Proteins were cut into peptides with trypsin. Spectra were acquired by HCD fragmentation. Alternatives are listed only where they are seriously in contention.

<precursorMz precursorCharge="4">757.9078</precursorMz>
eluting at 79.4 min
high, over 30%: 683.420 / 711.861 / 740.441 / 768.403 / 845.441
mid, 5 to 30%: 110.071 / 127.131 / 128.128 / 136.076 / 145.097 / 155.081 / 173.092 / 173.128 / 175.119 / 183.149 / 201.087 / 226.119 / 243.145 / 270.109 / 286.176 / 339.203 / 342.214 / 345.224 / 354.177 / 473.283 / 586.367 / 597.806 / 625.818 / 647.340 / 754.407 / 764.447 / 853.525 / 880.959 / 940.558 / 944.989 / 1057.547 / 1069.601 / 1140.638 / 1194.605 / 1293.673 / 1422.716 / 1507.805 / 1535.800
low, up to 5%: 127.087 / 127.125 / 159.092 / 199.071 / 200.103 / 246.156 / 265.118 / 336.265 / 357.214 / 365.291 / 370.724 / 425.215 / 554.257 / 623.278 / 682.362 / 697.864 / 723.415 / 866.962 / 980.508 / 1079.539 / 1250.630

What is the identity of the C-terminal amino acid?
R (arginine).

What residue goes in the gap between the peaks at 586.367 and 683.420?
Peak-to-peak difference 97.053; matches proline (P), residue mass 97.053.

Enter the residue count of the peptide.
It has 30 residues.

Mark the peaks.
175.119: y1+ +R
246.156: y2+ +A
345.224: y3+ +V
473.283: y4+ +Q
586.367: y5+ +L
683.420: y6+ +P
342.214: y6++
740.441: y7+ +G
370.724: y7++
853.525: y8+ +L
940.558: y9+ +S
1069.601: y10+ +E
1140.638: y11+ +A
173.092: b2+ +TA
286.176: b3+ +L
357.214: b4+ +A
1057.547: b11+
1194.605: b12+ +H
597.806: b12++
1293.673: b13+ +V
647.340: b13++
1422.716: b14+ +E
711.861: b14++
1535.800: b15+ +I
768.403: b15++
845.441: b17++ +PG
880.959: b18++ +A
944.989: b19++ +Q
980.508: b20++ +A
723.415: y7-NH3+
155.081: b2-H2O+
339.203: b4-H2O+
1079.539: b22-H2O++
145.097: a2+
1507.805: a15+
200.103: int. AQ
201.087: int. AE
226.119: int. PGA
354.177: int. PGAQ
425.215: int. PGAQA
554.257: int. PGAQAE
110.071: immonium H

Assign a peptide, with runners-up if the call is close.
* TALAMGADRGIHVEIPGAQAESLGPLQVAR | 99%

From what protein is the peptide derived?
Electron transfer flavoprotein subunit beta (Etfb, Q9DCW4, Mus musculus), residues 77 to 106 (other genes whose proteins hold it: 1).

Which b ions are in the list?
b2, b3, b4, b11, b12, b13, b14, b15, b17, b18, b19 and b20.

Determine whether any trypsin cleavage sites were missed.
The number of missed sites is 1: after R9.

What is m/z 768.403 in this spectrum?
m/z 768.403 is due to b15++, that is, the first 15 residues (TALAMGADRGIHVEI), charge 2+.